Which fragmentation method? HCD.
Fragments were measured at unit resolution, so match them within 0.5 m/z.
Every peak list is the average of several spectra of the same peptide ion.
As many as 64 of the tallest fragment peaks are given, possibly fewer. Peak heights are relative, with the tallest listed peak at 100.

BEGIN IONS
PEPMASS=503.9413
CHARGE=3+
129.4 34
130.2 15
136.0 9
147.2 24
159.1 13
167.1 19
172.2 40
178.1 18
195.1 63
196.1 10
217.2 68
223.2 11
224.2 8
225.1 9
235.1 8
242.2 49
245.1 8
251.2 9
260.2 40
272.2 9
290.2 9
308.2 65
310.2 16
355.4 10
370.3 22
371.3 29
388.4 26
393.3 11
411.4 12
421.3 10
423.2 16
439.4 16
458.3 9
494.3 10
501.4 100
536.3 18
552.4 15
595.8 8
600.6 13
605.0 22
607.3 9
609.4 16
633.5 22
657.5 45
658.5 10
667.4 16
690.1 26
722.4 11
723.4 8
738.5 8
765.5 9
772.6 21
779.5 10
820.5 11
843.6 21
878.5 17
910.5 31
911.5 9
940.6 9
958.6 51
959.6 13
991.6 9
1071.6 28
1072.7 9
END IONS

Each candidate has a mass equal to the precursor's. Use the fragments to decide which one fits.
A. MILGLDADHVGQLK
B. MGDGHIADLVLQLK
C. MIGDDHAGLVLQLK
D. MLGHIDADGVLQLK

Option D, MLGHIDADGVLQLK. Matches among the b and y ions: 10 for A, 10 for B, 15 for C and 23 for D.

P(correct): 0.99
Peaks accounted for: [(147.2, "y1"), (217.2, "a2"), (242.2, "y2-H2O"), (245.1, "b2"), (251.2, "y4++"), (260.2, "y2"), (371.3, "y3-NH3"), (388.4, "y3"), (421.3, "b4-H2O"), (439.4, "b4"), (501.4, "y4"), (536.3, "y10++"), (552.4, "b5"), (600.6, "y5"), (605.0, "y11++"), (633.5, "y12++"), (657.5, "y6"), (658.5, "y6 13C"), (667.4, "b6"), (690.1, "y13++"), (738.5, "b7"), (772.6, "y7"), (843.6, "y8"), (910.5, "b9"), (911.5, "b9 13C"), (940.6, "y9-H2O"), (958.6, "y9"), (959.6, "y9 13C"), (1071.6, "y10"), (1072.7, "y10 13C")]